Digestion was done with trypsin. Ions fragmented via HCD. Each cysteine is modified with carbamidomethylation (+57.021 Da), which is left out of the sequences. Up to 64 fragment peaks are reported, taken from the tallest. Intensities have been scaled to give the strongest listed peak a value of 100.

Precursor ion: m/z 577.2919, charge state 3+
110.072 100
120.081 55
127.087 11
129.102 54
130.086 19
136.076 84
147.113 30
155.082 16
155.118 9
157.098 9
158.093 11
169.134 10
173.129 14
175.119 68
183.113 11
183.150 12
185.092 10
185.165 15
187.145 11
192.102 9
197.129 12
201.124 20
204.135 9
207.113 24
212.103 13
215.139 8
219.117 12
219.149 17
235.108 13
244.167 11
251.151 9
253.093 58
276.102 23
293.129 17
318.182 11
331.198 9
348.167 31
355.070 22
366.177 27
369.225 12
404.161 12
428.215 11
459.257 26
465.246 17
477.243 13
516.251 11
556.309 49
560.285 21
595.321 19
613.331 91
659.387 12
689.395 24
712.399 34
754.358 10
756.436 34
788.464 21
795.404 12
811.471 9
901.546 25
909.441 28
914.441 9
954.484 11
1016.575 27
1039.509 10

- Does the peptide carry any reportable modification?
  Affirmative: oxidation on M3 and oxidation on M9.

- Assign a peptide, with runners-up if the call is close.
  1) AGM(ox)QPGLTM(ox)VVGPPGTGK [0.99]

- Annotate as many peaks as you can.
  613.331 (y7+) | 129.102 (y1-H2O+) | 556.309 (y6+) | 712.399 (y8+) | 147.113 (y1+) | 459.257 (y5+) | 276.102 (b3+) | 130.086 (y1-NH3+) | 595.321 (y7-H2O+) | 212.103 (b3-CH4SO+) | 404.161 (b4+) | 516.251 (int(PGLTM(ox))) | 754.358 (b8-H2O+) | 204.135 (y2+) | 811.471 (y9+)

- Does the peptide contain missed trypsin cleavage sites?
  No missed sites.